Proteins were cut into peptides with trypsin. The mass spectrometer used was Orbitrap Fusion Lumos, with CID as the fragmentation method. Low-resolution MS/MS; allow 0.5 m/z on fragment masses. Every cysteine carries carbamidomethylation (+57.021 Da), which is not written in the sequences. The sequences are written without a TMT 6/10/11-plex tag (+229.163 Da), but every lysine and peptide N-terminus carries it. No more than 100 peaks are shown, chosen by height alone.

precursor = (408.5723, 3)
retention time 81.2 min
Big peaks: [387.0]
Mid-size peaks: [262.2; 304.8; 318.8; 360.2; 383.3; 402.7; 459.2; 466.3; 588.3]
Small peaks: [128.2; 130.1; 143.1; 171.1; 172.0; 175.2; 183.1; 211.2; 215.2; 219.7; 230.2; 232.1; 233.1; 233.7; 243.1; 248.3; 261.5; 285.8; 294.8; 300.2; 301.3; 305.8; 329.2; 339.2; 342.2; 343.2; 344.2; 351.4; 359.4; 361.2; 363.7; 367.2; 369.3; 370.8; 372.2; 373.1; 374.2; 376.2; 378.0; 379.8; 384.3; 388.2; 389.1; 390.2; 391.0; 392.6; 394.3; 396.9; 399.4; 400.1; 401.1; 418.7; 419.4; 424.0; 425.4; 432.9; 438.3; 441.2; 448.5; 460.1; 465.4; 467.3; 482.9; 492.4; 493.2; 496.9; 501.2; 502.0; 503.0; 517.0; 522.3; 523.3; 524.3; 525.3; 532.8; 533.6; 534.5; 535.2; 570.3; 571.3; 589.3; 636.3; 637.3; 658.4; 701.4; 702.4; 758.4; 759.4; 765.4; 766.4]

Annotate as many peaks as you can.
| m/z | ion |
|---|---|
| 232.1 | y2 +GR |
| 360.2 | y3 +Q |
| 459.2 | y4 +V |
| 588.3 | y5 +E |
| 758.4 | y7 +GL |
| 329.2 | b1 +V |
| 466.3 | b2 +H |
| 233.7 | b2^2+ |
| 523.3 | b3 +G |
| 262.2 | b3^2+ |
| 318.8 | b4^2+ +L |
| 383.3 | b5^2+ +E |
| 432.9 | b6^2+ +V |
| 496.9 | b7^2+ +Q |
| 402.7 | prec-18^3+ |
| 361.2 | y3 iso1 |
| 460.1 | y4 iso1 |
| 467.3 | b2 iso1 |
| 524.3 | b3 iso1 |
| 589.3 | y5 iso1 |
| 759.4 | y7 iso1 |

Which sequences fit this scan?
* VHGLEVQGR: confident

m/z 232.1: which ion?
For m/z 232.1, the assignment is y2: the last 2 residues (GR), charge 1+.

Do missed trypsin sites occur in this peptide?
Count: 0.

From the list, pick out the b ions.
b1, b2, b3, b4, b5, b6 and b7.